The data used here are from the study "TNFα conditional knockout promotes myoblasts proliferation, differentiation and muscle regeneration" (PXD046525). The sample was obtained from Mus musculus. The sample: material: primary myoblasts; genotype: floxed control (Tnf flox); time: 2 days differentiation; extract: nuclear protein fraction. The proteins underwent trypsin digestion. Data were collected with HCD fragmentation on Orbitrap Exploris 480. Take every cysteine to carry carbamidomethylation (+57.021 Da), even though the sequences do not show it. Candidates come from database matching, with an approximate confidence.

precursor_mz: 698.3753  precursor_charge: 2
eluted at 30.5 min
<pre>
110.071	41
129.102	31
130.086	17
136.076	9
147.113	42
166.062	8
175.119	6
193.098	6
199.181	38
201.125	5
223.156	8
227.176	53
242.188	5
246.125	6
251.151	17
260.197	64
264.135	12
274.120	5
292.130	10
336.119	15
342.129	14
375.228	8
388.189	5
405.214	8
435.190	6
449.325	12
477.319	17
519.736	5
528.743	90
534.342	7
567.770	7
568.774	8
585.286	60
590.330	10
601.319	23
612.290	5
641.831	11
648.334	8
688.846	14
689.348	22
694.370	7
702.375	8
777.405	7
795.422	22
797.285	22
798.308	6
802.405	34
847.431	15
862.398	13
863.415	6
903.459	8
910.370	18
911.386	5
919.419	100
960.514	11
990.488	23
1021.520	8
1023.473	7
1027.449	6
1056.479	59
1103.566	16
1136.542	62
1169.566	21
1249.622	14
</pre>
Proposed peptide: LIIHGCTPEDIK, 0.90
Mods: only the fixed ones; Precursor mass error: +9.5 ppm; Bonds covered: 10 of 11; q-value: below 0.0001; Protein match: Titin (Ttn, A2ASS6); Residues: 14130-14141; Organism: Mus musculus; Order not shown by the fragments: P8-E9
Interpreted peaks:
y1: 147.113
y2: 260.197
y3: 375.228
y5: 601.319
y6: 702.375
y7: 862.398
y8: 919.419
y9: 1056.479
y9²⁺: 528.743
y10: 1169.566
y10²⁺: 585.286
y11²⁺: 641.831
b2: 227.176
b4: 477.319
b5: 534.342
b6: 694.370
b7: 795.422
b9: 1021.520
b10: 1136.542
b10²⁺: 568.774
b11: 1249.622
y1-H2O: 129.102
y1-NH3: 130.086
y2-H2O: 242.188
y9-H2O²⁺: 519.736
b7-H2O: 777.405
a2: 199.181
a4: 449.325
internal-IH-CO: 223.156
internal-IH: 251.151
internal-PED: 342.129
H immonium: 110.071